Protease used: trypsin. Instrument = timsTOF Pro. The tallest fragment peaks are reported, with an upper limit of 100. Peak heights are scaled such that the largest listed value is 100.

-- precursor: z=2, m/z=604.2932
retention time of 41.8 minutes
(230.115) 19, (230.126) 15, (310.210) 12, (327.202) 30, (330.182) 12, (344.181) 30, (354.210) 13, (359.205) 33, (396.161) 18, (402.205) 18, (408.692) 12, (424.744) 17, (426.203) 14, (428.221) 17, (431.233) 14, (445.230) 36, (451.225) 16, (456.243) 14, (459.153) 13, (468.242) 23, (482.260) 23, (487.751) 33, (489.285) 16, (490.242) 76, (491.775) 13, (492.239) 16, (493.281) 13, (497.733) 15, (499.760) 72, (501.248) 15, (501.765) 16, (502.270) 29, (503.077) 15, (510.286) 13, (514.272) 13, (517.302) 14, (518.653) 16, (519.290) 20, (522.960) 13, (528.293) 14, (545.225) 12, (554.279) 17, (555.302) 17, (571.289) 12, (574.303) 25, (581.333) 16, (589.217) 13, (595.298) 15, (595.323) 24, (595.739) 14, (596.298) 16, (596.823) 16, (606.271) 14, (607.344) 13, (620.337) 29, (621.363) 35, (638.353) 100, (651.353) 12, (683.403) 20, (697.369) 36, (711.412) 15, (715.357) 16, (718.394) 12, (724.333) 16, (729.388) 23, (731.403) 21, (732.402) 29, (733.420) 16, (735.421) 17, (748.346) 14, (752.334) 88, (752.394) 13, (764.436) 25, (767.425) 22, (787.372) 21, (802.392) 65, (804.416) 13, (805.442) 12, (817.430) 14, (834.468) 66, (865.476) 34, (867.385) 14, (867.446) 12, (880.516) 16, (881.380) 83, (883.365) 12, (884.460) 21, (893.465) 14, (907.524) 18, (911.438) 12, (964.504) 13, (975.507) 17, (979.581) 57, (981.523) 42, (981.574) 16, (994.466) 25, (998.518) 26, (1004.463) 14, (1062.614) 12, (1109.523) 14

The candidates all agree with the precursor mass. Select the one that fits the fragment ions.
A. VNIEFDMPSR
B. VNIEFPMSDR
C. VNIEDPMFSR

Selected: A, VNIEFDMPSR. Tally of matched b and y ions: 8 for A, 6 for B and 6 for C.

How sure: almost certain, 98%
Fragment annotation:
327.202  b3
359.205  y3
456.243  b4
490.242  y4
497.733  y8²⁺
752.334  y6
881.380  y7
994.466  y8